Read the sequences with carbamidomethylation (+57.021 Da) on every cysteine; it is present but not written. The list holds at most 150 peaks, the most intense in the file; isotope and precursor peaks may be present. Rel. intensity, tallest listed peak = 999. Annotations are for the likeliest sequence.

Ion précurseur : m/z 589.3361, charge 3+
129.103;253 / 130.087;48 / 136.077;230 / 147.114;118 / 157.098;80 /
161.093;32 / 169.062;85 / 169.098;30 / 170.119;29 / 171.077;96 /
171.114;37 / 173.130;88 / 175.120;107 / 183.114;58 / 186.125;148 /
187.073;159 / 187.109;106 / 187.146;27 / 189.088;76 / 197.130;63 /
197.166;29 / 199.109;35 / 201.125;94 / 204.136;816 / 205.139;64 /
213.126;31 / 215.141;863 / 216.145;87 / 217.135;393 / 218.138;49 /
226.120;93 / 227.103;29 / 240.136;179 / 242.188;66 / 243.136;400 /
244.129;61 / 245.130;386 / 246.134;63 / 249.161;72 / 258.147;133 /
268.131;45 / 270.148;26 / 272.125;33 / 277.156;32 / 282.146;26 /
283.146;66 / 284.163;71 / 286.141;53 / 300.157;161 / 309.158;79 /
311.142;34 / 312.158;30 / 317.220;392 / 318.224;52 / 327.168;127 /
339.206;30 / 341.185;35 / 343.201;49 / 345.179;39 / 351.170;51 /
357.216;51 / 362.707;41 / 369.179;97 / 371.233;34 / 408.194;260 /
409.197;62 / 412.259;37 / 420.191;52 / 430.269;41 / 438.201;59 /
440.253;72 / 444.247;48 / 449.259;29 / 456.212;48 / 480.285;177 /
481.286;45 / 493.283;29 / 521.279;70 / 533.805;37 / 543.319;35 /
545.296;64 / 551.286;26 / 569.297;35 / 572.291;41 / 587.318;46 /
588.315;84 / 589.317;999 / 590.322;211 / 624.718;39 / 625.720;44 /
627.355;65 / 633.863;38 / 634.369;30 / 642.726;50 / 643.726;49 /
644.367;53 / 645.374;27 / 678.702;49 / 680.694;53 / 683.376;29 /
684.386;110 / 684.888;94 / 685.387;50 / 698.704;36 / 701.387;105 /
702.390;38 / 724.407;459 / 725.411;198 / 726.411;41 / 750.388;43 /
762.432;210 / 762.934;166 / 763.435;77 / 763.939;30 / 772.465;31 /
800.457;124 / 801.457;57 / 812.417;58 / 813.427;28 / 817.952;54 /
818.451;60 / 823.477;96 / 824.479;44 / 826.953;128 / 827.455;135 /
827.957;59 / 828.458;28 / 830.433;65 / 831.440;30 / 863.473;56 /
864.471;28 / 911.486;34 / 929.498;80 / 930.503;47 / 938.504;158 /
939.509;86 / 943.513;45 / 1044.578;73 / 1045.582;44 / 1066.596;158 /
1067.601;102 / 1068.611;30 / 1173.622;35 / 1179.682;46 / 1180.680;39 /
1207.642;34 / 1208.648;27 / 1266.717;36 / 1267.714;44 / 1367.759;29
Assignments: y1-H2O at 129.103, y1-NH3 at 130.087, immonium Y at 136.077, y1 at 147.114, internal GV at 157.098, internal TS-CO at 161.093, internal EG-H2O at 169.062, internal TS-H2O at 171.077, internal LG at 171.114, internal VT-CO at 173.130, internal VT-H2O at 183.114, y2-H2O at 186.125, internal EG at 187.073, y2-NH3 at 187.109, internal TS at 189.088, internal VP at 197.130, internal VT at 201.125, y2 at 204.136, y2 isotope at 205.139, a2 at 215.141, a2 isotope at 216.145, internal PF-CO at 217.135, internal PF-CO isotope at 218.138, internal GVT-H2O at 240.136, internal LK at 242.188, b2 at 243.136, internal KD at 244.129, internal PF at 245.130, internal PF isotope at 246.134, internal YL-CO at 249.161, internal GVT at 258.147, internal EGV-H2O at 268.131, internal YL at 277.156, b3-H2O at 282.146, internal FY-CO at 283.146, internal EGV at 286.141, b3 at 300.157, internal FY at 311.142, internal DVP at 312.158, y3 at 317.220, y3 isotope at 318.224, internal KDV at 343.201, internal GVTS at 345.179, internal LKD at 357.216, y6++ at 362.707, internal PFY at 408.194, internal PFY isotope at 409.197, internal TSLK at 430.269, internal KDVP at 440.253, internal SLKD at 444.247, y4 at 480.285, y4 isotope at 481.286, internal PFYL at 521.279, y9++ at 533.805, b6-H2O at 569.297, y5 at 627.355, y11++ at 633.863, y11++ isotope at 634.369, y12++ at 684.386, y12++ isotope at 684.888, y12++ 2nd isotope at 685.387, y6 at 724.407, y6 isotope at 725.411, y6 2nd isotope at 726.411, y14++ at 762.432, y14++ isotope at 762.934, y14++ 2nd isotope at 763.435, y14++ 3rd isotope at 763.939, y15-H2O++ at 817.952, y15-H2O++ isotope at 818.451, y7 at 823.477, y7 isotope at 824.479, y15++ at 826.953, y15++ isotope at 827.455, y15++ 2nd isotope at 827.957, y15++ 3rd isotope at 828.458, y8 at 938.504, y8 isotope at 939.509, b9 at 943.513, y9 at 1066.596, y9 isotope at 1067.601, y9 2nd isotope at 1068.611, y10 at 1179.682, y10 isotope at 1180.680, y11 at 1266.717, y11 isotope at 1267.714, y12 at 1367.759
Likeliest peptide: IEGVTSLKDVPFYLGK (99%)
Modified residues: none
Chemical formula: C83H132N18O24
Precursor mass error: +11.5 ppm
Intensity explained: 71%
Bonds covered: 15 of 15
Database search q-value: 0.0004
Protein match: Large ribosomal subunit protein eL33 (MGAL_10B075712, A0A8B6D618)
Order not fixed by the main ion series: none

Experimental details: organism=Mytilus galloprovincialis. Experimental condition: material: digestive gland. Enzyme: trypsin. Data were collected on LTQ Orbitrap Velos.